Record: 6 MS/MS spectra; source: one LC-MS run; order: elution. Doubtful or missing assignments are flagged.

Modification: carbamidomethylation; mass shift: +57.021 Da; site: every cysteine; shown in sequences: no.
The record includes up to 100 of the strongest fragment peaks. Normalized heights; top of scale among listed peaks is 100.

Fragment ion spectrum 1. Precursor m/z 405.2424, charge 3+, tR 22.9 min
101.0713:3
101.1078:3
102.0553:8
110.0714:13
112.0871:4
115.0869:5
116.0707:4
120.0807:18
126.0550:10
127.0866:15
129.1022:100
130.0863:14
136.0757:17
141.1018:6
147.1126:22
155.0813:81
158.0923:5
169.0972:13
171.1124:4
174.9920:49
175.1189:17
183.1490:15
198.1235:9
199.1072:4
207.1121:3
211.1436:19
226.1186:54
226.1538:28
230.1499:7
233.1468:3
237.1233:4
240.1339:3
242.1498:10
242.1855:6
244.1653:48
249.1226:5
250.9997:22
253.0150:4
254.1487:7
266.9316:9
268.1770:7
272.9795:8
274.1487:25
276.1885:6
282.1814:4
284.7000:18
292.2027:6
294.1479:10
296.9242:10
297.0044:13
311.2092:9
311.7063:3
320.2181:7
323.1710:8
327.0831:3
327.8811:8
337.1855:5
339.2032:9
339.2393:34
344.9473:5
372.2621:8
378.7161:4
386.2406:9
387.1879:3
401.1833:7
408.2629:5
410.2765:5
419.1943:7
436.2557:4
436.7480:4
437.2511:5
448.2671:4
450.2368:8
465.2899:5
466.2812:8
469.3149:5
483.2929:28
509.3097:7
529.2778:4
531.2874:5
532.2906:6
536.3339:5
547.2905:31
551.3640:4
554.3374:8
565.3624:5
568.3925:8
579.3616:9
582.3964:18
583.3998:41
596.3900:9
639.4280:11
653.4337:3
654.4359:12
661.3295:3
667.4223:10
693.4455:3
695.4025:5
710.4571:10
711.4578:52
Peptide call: KRPTLAPGVM[Oxidation]K
Estimated confidence: probable, 90%
Elemental formula: C53H96N16O14S; Calculated monoisotopic mass: 1212.7013 Da; Intensity explained: 27%; From protein: Brefeldin A-inhibited guanine nucleotide-exchange protein 3 (ARFGEF3, Q5TH69); Species: Homo sapiens
Fragment annotation: 101.1078 (a1) | 112.0871 (Imm-R-NH3) | 129.1022 (y1-H2O) | 130.0863 (y1-NH3) | 147.1126 (y1) | 230.1499 (y2-CH4SO) | 233.1468 (b4-H2O++) | 242.1498 (y5-CH4SO++) | 268.1770 (b2-NH3) | 274.1487 (y5++) | 294.1479 (y2) | 386.2406 (y4-CH4SO) | 450.2368 (y4) | 465.2899 (b4-H2O) | 466.2812 (b4-NH3) | 483.2929 (y5-CH4SO) | 547.2905 (y5) | 568.3925 (a5) | 579.3616 (b5-NH3) | 596.3900 (b5) | 639.4280 (a6) | 667.4223 (b6)

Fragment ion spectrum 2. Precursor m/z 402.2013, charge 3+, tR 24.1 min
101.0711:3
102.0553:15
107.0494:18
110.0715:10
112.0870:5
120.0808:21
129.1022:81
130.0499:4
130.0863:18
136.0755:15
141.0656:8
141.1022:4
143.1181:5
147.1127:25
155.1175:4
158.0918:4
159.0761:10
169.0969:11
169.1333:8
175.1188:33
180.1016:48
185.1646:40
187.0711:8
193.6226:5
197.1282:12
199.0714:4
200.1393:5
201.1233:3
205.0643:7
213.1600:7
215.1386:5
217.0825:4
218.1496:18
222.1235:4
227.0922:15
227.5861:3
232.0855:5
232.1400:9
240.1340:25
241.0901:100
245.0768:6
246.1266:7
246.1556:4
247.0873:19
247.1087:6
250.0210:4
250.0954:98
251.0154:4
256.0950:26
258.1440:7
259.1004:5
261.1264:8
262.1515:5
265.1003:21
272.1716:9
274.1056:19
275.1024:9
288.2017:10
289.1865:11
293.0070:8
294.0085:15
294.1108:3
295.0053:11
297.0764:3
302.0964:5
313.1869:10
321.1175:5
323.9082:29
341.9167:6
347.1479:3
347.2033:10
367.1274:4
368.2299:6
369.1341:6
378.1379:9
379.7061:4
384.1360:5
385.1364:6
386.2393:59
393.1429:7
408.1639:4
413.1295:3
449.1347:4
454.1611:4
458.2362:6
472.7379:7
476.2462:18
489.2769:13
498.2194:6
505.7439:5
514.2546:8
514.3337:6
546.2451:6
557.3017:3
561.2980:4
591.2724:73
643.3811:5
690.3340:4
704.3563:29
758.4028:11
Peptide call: LM[Oxidation]GEDEKPAAK
Estimated confidence: probable, 90%
Elemental formula: C50H85N13O19S; Calculated monoisotopic mass: 1203.5805 Da; Intensity explained: 24%; From protein: Prefoldin subunit 2 (PFDN2, Q9UHV9); Species: Homo sapiens
Fragment annotation: 102.0553 (Imm-E) | 129.1022 (y1-H2O) | 130.0863 (y1-NH3) | 147.1127 (y1) | 193.6226 (y4++) | 197.1282 (b2-CH4SO) | 200.1393 (y2-H2O) | 201.1233 (y2-NH3) | 218.1496 (y2) | 261.1264 (b2) | 289.1865 (y3) | 313.1869 (y6-H2O++) | 368.2299 (y4-H2O) | 379.7061 (y7++) | 386.2393 (y4) | 472.7379 (y9++) | 498.2194 (b5-CH4SO) | 514.3337 (y5) | 643.3811 (y6) | 758.4028 (y7)

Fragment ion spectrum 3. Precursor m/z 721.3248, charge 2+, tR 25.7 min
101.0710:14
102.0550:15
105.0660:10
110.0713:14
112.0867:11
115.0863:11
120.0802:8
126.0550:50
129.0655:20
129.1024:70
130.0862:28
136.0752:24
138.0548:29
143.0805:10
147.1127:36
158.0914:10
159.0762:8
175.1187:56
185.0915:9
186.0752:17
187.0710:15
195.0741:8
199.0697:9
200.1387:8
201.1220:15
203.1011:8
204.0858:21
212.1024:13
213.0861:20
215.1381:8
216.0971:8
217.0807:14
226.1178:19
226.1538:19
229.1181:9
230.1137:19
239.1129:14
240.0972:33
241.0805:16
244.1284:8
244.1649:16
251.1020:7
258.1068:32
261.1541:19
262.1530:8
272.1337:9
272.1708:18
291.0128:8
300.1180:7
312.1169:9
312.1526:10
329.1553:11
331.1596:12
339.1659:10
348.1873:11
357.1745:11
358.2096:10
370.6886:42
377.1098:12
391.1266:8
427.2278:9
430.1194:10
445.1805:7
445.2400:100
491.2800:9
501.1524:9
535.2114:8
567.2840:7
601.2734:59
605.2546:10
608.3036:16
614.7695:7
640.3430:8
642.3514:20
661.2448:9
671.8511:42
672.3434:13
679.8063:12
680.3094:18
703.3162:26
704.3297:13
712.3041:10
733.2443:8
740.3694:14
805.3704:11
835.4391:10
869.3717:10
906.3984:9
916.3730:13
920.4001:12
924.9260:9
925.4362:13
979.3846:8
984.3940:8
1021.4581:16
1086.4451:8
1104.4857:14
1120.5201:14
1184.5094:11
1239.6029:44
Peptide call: QEVTDM[Oxidation]NYPSNK
Estimated confidence: probable, 90%
Elemental formula: C59H92N16O24S; Calculated monoisotopic mass: 1440.6191 Da; Intensity explained: 36%; From protein: NAD-dependent protein deacetylase sirtuin-1 (SIRT1, Q96EB6); Species: Homo sapiens
Fragment annotation: 101.0710 (a1) | 102.0550 (Imm-E) | 129.1024 (y1-H2O) | 130.0862 (y1-NH3) | 136.0752 (Imm-Y) | 147.1127 (y1) | 230.1137 (a2) | 240.0972 (b2-H2O) | 241.0805 (b2-NH3) | 244.1284 (y2-NH3) | 258.1068 (b2) | 261.1541 (y2) | 331.1596 (y3-NH3) | 339.1659 (b3-H2O) | 348.1873 (y3) | 357.1745 (b3) | 377.1098 (int(DM[Oxidation]N)) | 427.2278 (y4-H2O) | 445.2400 (y4) | 608.3036 (y5) | 704.3297 (y6-H2O) | 712.3041 (prec-H2O++) | 869.3717 (y7) | 920.4001 (y8-CH4SO) | 979.3846 (b8-H2O) | 984.3940 (y8) | 1021.4581 (y9-CH4SO) | 1120.5201 (y10-CH4SO) | 1184.5094 (y10)

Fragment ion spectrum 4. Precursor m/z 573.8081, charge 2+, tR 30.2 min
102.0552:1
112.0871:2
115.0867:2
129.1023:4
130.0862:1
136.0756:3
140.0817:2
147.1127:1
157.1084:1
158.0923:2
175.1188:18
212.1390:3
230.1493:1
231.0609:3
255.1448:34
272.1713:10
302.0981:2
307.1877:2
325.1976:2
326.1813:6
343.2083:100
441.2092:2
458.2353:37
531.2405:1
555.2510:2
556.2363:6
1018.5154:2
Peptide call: KSNVEDSIVR
Estimated confidence: possible, 60%
Fragment annotation: 102.0552 (Imm-E) | 112.0871 (Imm-R-NH3) | 157.1084 (y1-H2O) | 158.0923 (y1-NH3) | 175.1188 (y1) | 1018.5154 (y9)

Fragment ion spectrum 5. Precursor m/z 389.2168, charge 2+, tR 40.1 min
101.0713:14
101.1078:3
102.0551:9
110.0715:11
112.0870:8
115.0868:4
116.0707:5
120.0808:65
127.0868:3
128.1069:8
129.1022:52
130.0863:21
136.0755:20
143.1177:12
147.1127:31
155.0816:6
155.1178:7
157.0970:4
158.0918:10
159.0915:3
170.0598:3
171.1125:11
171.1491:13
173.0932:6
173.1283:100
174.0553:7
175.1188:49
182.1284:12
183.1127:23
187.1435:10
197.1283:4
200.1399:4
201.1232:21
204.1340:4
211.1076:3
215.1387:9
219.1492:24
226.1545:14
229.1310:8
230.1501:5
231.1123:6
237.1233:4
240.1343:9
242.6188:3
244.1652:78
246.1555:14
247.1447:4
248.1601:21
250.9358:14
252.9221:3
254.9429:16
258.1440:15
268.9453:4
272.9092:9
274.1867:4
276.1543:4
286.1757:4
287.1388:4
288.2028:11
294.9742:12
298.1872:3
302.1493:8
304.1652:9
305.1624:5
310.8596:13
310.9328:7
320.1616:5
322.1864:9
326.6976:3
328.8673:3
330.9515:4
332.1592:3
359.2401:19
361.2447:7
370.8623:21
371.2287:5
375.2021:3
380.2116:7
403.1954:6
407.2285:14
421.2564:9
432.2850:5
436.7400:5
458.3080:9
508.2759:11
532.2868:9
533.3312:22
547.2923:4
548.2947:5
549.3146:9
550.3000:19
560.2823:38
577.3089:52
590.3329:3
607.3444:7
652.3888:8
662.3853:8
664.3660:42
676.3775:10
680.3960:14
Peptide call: TAM[Oxidation]AVLR
Estimated confidence: probable, 85%
Elemental formula: C32H60N10O10S; Calculated monoisotopic mass: 776.4215 Da; Intensity explained: 9%; From protein: Heme oxygenase 2 (HMOX2, P30519); Species: Homo sapiens
Fragment annotation: 112.0870 (Imm-R-NH3) | 155.0816 (b2-H2O) | 158.0918 (y1-NH3) | 173.0932 (b2) | 175.1188 (y1) | 288.2028 (y2) | 380.2116 (prec-H2O++) | 458.3080 (y4) | 676.3775 (y6)

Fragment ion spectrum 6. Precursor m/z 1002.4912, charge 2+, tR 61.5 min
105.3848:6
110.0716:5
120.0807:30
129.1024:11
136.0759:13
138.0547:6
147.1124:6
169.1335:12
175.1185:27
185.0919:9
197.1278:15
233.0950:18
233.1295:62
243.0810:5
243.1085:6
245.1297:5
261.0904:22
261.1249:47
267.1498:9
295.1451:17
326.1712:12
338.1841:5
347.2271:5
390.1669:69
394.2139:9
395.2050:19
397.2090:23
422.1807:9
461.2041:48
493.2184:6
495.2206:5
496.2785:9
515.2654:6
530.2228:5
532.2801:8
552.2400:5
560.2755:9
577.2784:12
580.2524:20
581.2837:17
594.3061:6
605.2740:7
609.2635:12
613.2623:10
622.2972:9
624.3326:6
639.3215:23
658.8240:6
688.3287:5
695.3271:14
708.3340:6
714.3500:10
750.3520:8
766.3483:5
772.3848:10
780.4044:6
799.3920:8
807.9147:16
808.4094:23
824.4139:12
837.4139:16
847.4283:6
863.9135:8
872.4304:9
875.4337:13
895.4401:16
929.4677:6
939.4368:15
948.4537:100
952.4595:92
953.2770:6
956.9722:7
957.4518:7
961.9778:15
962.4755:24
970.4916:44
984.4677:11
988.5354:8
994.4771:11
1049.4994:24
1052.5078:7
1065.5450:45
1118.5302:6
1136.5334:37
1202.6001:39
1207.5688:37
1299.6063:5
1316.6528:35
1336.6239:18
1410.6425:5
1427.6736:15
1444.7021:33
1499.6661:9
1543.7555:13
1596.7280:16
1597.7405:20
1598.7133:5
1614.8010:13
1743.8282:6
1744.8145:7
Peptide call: M[Oxidation]IEAVQNHIGSLNWGYR
Estimated confidence: confident, 99%
Elemental formula: C88H134N26O26S; Calculated monoisotopic mass: 2002.9683 Da; Intensity explained: 55%; From protein: Thioredoxin reductase 1, cytoplasmic (TXNRD1, Q16881); Species: Homo sapiens
Fragment annotation: 110.0716 (Imm-H) | 136.0759 (Imm-Y) | 175.1185 (y1) | 197.1278 (b2-CH4SO) | 233.1295 (a2) | 243.1085 (int(QN)) | 261.1249 (b2) | 326.1712 (b3-CH4SO) | 338.1841 (y2) | 390.1669 (b3) | 395.2050 (y3) | 397.2090 (b4-CH4SO) | 461.2041 (b4) | 496.2785 (b5-CH4SO) | 532.2801 (a5) | 560.2755 (b5) | 581.2837 (y4) | 624.3326 (b6-CH4SO) | 658.8240 (y11++) | 688.3287 (b6) | 695.3271 (y5) | 714.3500 (y12-NH3++) | 772.3848 (y13++) | 799.3920 (y14-NH3++) | 807.9147 (y14++) | 808.4094 (y6) | 863.9135 (y15-NH3++) | 872.4304 (y15++) | 875.4337 (b8-CH4SO) | 895.4401 (y7) | 939.4368 (b8) | 952.4595 (y8) | 970.4916 (prec-CH4SO++) | 1052.5078 (b9) | 1065.5450 (y9) | 1202.6001 (y10) | 1299.6063 (y11-NH3) | 1316.6528 (y11) | 1427.6736 (y12-NH3) | 1444.7021 (y12) | 1543.7555 (y13) | 1614.8010 (y14) | 1743.8282 (y15)

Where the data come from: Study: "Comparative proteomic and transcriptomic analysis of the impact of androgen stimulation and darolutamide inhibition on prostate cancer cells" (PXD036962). This one is from Homo sapiens. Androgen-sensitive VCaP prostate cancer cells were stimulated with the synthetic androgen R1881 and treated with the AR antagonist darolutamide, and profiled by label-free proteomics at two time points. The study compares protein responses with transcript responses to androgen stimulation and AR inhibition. Sample conditions: strain: VCaP; material: prostate cancer cell line. Digestion enzyme: trypsin. Instrument = Q Exactive Plus; fragmentation = HCD.